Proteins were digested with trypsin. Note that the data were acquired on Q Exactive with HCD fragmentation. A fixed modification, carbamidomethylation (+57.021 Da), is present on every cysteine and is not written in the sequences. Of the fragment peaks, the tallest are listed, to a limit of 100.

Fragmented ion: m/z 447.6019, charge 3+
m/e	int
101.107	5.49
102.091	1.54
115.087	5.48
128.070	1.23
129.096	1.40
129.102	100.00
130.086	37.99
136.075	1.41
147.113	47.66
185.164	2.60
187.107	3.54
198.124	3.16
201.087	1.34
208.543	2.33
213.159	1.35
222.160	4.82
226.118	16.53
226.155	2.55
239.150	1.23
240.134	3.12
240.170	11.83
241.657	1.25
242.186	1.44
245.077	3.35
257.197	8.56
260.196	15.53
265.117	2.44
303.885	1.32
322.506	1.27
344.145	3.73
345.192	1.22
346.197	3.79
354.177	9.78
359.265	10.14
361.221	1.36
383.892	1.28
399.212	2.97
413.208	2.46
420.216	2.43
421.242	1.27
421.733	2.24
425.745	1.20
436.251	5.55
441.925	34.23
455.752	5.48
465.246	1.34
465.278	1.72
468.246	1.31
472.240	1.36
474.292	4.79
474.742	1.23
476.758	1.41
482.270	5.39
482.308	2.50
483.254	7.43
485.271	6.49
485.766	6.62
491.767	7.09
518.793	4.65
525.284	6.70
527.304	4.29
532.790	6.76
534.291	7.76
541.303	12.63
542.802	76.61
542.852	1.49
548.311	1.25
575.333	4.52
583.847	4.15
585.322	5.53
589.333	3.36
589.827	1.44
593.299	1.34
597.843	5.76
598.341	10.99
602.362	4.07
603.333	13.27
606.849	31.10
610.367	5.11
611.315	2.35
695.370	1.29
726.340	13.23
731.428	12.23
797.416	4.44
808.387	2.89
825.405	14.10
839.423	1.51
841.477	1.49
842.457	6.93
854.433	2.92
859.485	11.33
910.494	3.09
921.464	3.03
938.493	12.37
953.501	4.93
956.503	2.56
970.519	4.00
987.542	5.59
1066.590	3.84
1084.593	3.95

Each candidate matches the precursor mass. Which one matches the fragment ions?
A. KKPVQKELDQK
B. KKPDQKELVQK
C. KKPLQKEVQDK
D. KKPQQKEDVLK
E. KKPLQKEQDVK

D: KKPQQKEDVLK.

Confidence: 99%
Peak identities:
101.11,a1
129.10,b2(2+)
130.09,y1-NH3
147.11,y1
185.16,int. VL-CO
198.12,int. PQ-CO
213.16,int. VL
226.12,int. PQ
226.16,int. KP
240.17,b2-NH3
241.66,b4(2+)
242.19,y2-H2O
245.08,int. ED
257.20,b2
260.20,y2
344.15,int. EDV
354.18,int. PQQ
359.27,y3
361.22,b6-NH3(2+)
421.24,y7-H2O(2+)
421.73,y7-NH3(2+)
425.75,b7-NH3(2+)
441.93,precursor-NH3(3+)
465.28,b4-NH3
472.24,int. KEDV
474.29,y4
482.27,int. KPQQ
482.31,b4
483.25,b8-NH3(2+)
485.27,y8-H2O(2+)
485.77,y8-NH3(2+)
491.77,b8(2+)
532.79,b9-NH3(2+)
534.29,y9-NH3(2+)
541.30,b9(2+)
542.80,y9(2+)
585.32,y5-H2O
589.33,b10-NH3(2+)
597.84,b10(2+)
598.34,y10-NH3(2+)
603.33,y5
606.85,y10(2+)
610.37,b5
611.32,int. PQQKE
726.34,int. PQQKED
731.43,y6
841.48,y7-H2O
842.46,y7-NH3
859.49,y7
970.52,y8-NH3
987.54,y8
1066.59,y9-H2O
1084.59,y9